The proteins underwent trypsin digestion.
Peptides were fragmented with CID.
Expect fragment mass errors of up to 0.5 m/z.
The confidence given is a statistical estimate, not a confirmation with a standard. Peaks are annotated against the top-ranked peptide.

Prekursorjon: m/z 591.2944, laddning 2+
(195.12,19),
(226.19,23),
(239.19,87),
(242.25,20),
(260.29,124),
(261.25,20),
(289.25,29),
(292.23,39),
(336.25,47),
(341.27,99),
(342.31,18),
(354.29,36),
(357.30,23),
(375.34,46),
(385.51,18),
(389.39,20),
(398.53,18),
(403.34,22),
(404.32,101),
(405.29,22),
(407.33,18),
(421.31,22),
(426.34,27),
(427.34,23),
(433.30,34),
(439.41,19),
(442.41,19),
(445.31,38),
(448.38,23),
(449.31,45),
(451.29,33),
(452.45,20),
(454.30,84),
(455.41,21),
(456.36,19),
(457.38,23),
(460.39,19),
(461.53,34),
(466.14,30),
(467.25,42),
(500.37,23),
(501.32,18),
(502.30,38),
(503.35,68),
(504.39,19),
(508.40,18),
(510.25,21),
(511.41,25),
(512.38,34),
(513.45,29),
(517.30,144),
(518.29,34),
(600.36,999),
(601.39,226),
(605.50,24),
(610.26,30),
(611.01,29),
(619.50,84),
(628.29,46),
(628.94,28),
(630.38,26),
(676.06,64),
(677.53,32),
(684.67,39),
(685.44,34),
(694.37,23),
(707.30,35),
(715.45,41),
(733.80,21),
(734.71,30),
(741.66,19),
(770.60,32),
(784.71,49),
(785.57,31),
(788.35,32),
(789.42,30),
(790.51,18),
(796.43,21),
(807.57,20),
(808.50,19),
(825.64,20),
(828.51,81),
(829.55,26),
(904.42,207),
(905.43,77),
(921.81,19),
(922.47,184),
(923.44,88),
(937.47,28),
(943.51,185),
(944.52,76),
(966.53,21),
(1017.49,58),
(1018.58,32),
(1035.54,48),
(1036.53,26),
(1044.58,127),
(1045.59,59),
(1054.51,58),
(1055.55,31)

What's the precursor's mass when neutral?
1180.574 Da, where the mass equals 2 times (m/z − 1.00728).

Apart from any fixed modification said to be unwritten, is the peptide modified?
No, there is none to report.

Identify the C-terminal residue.
Lysine, i.e. K.

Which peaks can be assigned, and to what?
600.36,y5+
601.39,y5+ iso1
904.42,b8-H2O+
943.51,y8+
922.47,b8+
1044.58,y9+
260.29,y2+
404.32,b7++
923.44,b8+ iso1
239.19,b2+
828.51,y7+
944.52,y8+ iso1
503.35,y4+
1045.59,y9+ iso1
1017.49,b9-H2O+
1035.54,b9+
336.25,b3-H2O+
375.34,y3+
449.31,b4-H2O+
467.25,b4+
715.45,y6+
354.29,b3+
1036.53,b9+ iso1
829.55,y7+ iso1
357.30,y3-H2O+
504.39,y4+ iso1

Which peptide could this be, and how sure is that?
* HTDLDPQDLK (secure)